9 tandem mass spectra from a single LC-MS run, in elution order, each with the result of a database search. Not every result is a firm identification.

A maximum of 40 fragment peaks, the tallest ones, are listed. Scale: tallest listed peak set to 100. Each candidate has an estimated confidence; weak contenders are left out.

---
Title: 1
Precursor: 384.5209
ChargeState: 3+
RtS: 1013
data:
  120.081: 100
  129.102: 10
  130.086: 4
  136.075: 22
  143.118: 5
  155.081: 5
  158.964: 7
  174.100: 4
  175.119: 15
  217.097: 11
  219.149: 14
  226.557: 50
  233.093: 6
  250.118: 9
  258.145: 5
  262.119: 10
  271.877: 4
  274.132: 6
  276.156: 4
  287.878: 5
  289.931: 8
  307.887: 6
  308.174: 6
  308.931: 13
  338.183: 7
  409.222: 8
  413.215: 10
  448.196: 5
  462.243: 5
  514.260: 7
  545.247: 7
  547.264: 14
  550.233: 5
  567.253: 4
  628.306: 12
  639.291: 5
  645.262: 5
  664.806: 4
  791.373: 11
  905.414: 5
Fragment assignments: 120.08 = immonium F | 136.08 = immonium Y | 219.15 = a2+ | 628.31 = y5+ | 791.37 = y6+ | 129.10 = y1-H2O+ | 413.22 = y3+ | 262.12 = int FN | 514.26 = y4+ | 905.41 = y7+ | 258.15 = y2-H2O+ | 276.16 = y2+ | 130.09 = y1-NH3+
Possible identities: {"VFNYNTHEK": "99%"}
Theoretical neutral mass: 1150.5407 Da | Precursor mass error: +0.1 ppm

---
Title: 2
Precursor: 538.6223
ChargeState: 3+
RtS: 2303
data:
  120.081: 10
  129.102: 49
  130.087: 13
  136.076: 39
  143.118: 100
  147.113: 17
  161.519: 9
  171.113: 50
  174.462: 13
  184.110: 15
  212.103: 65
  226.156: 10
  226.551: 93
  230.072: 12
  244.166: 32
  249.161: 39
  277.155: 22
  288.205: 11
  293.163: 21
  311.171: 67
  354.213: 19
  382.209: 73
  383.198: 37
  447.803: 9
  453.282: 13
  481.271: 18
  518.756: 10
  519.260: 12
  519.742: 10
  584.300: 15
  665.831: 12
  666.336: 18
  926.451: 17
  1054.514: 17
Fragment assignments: 143.12 = a2+ | 171.11 = b2+ | 129.10 = y1-H2O+ | 136.08 = immonium Y | 244.17 = y2+ | 666.34 = y11++ isotope | 147.11 = y1+ | 926.45 = y8+ | 1054.51 = y9+ | 584.30 = y10++ | 130.09 = y1-NH3+ | 665.83 = y11++ | 519.26 = y9-H2O++ isotope | 226.16 = y2-H2O+ | 518.76 = y9-H2O++
Possible identities: {"AVLYIQEHVESTPK": "99%"}
Theoretical neutral mass: 1612.8461 Da | Precursor mass error: -0.6 ppm

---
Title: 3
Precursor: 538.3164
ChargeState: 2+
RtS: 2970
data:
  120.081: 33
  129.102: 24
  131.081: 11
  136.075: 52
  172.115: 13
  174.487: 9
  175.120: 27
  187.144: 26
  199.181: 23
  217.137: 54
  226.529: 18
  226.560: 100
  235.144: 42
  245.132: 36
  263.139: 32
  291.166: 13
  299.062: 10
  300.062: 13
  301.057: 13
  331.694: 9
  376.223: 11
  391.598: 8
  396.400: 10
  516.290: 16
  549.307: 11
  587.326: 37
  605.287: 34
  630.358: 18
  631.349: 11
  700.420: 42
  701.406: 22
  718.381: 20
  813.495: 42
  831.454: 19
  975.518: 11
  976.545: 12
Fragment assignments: 136.08 = immonium Y | 813.50 = y7+ | 235.14 = a2+ | 587.33 = y5+ | 245.13 = b2-H2O+ | 263.14 = b2+ | 175.12 = y1+ | 516.29 = y4+ | 376.22 = b3+
Possible identities: {"VYLLAVNQR": "99%"}
Theoretical neutral mass: 1074.6186 Da | Precursor mass error: -0.3 ppm

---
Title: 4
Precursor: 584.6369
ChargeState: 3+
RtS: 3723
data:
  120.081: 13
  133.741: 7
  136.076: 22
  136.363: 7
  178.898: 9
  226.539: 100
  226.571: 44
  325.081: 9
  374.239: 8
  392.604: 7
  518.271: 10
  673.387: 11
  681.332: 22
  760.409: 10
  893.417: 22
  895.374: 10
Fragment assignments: 681.33 = b5+ | 893.42 = b7+ | 136.08 = immonium Y | 120.08 = immonium F | 673.39 = y7+ | 518.27 = b4+ | 760.41 = y8+ | 374.24 = y4+
Possible identities: {"RFDVYPDVSEGIAVGK": "90%"}
Theoretical neutral mass: 1750.8890 Da | Precursor mass error: -0.1 ppm

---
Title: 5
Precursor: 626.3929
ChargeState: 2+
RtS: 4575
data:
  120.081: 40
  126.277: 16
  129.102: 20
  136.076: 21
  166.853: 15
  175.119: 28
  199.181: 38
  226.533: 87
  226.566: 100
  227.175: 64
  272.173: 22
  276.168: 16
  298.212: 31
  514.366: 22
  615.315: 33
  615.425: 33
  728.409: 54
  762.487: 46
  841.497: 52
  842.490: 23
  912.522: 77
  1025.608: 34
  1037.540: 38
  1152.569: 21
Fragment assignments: 912.52 = y8+ | 227.18 = b2+ | 728.41 = y6+ | 841.50 = y7+ | 199.18 = a2+ | 1025.61 = y9+ | 615.32 = y5+ | 298.21 = int LIA | 175.12 = y1+ | 272.17 = y2+
Possible identities: {"LLIAILQNTPR": "99%"}
Theoretical neutral mass: 1250.7711 Da | Precursor mass error: +0.2 ppm

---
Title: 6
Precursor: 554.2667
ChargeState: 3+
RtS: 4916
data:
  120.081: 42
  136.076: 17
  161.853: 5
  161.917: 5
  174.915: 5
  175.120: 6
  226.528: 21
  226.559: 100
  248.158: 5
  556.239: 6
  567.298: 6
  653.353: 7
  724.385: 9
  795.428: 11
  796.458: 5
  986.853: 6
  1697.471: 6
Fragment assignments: 120.08 = immonium F | 136.08 = immonium Y | 795.43 = y7+ | 724.39 = y6+ | 653.35 = y5+ | 556.24 = b7+ | 248.16 = y2+
Possible identities: {"DGPGSAAYFAAYELTK": "90%"}
Theoretical neutral mass: 1659.7781 Da | Precursor mass error: +0.1 ppm

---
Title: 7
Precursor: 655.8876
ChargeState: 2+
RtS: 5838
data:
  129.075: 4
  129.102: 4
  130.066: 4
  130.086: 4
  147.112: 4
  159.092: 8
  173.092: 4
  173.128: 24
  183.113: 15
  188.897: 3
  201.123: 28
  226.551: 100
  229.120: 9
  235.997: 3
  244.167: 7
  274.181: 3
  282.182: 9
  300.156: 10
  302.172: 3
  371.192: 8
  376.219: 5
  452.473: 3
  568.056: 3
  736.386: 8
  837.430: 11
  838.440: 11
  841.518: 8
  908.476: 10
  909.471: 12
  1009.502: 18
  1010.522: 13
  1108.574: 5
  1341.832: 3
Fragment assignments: 201.12 = a2+ | 300.16 = b3+ | 282.18 = int ALP | 229.12 = b2+ | 371.19 = b4+ | 841.52 = y9+ | 244.17 = y2+ | 129.10 = y1-H2O+ | 147.11 = y1+ | 130.09 = y1-NH3+
Possible identities: {"DLAAVAASIAALPK": "90%"}
Theoretical neutral mass: 1309.7606 Da | Precursor mass error: +0.1 ppm

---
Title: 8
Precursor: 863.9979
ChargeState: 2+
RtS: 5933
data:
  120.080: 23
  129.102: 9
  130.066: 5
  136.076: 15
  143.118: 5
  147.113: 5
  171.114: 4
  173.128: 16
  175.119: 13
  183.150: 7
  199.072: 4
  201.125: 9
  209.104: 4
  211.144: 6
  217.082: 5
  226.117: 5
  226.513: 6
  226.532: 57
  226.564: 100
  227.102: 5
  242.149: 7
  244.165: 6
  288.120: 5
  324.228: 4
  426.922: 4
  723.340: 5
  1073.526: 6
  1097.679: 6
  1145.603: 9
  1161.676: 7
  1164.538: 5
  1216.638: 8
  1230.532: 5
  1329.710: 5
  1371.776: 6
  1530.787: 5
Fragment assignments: 175.12 = y1+ | 242.15 = b3+ | 1161.68 = y11+ | 1371.78 = y13+ | 143.12 = a2+ | 171.11 = b2+
Possible identities: {"GIANPIGTILSAAM(+15.99)LLR": "90%"}
Theoretical neutral mass: 1725.9811 Da | Precursor mass error: +0.1 ppm

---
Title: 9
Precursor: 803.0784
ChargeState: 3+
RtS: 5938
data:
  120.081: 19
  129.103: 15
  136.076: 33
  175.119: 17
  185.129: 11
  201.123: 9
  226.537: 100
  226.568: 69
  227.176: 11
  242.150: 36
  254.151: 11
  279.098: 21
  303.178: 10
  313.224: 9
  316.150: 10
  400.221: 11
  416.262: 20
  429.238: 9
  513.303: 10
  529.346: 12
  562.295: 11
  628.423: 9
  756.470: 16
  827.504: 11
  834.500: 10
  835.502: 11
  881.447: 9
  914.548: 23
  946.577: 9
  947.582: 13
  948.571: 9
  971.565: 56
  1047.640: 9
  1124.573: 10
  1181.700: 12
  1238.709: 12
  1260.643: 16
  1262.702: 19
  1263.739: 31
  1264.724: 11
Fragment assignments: 136.08 = immonium Y | 279.10 = b2+ | 120.08 = immonium F | 1260.64 = y11+ | 129.10 = y1-H2O+ | 562.30 = y5+ | 881.45 = y8+
Possible identities: {"YDILSVEDLVHEIFTAGPNFK": "60%"}

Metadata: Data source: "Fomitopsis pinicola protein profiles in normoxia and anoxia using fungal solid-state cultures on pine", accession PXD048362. The material is from Fomitopsis pinicola. Proteins were subjected to digestion with trypsin. The measurements were made on Orbitrap Exploris 480.